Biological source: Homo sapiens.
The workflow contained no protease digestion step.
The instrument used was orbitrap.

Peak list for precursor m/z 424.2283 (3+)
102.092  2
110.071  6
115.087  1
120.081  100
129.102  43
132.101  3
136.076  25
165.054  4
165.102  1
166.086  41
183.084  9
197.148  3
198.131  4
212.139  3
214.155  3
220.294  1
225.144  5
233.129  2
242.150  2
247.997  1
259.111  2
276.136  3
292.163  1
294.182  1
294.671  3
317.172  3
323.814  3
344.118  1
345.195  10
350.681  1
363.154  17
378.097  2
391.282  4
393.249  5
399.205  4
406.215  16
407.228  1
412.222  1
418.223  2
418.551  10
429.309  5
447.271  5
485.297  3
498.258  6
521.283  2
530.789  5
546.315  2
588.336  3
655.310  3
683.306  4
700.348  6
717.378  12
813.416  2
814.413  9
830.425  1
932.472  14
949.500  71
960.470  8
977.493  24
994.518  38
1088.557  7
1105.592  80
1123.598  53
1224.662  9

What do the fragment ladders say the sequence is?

The precursor sits at m/z 424.2283 with charge 3+, so the neutral mass is 1269.663 Da.

Take water plus a proton (19.018) as the start and read the y series from the C-terminus:
y1 166.086: +147.068 = F
y2 294.182: +128.096 = K
y ion 1123.598: +829.416 = unidentified residues
Remaining mass between the last y ion and MH+: 147.07 = F

b ladder, starting at 1.007 for a proton, read from the N-terminus:
b2 276.136: +275.129 = a mass that would fit F + Q, or K + M(+15.99)
b4 588.336: +312.200 = a mass that would fit R + R
b5 717.378: +129.042 = E
b7 977.493: +260.115 = a mass that would fit L/I + M(+15.99), or P + Y
b8 1105.592: +128.099 = K
Last b ion to MH+ minus water: 147.07 = F

b 276.136 plus y 1123.598 differs from the neutral mass plus two protons by 128.06 = Q

Combined: FQ[312.200]E[260.115]KF. These steps give only the mass of each gap.

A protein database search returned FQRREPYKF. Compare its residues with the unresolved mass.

RR accounts for the 312.200 gap (calc. 312.202).
PY accounts for the 260.115 gap (calc. 260.116).
The whole peptide comes to 1269.662 Da, against 1269.663 measured.

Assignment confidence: confident, 99%
Peak identities:
* 120.081 = imm. F
* 136.076 = imm. Y
* 166.086 = y1
* 276.136 = b2
* 292.163 = int YK
* 294.182 = y2
* 294.671 = b4(2+)
* 350.681 = b5-NH3(2+)
* 399.205 = b6-NH3(2+)
* 418.223 = parent-H2O(3+)
* 418.551 = parent-NH3(3+)
* 588.336 = b4
* 700.348 = b5-NH3
* 717.378 = b5
* 949.500 = a7
* 960.470 = b7-NH3
* 977.493 = b7
* 1088.557 = b8-NH3
* 1105.592 = b8
* 1123.598 = y8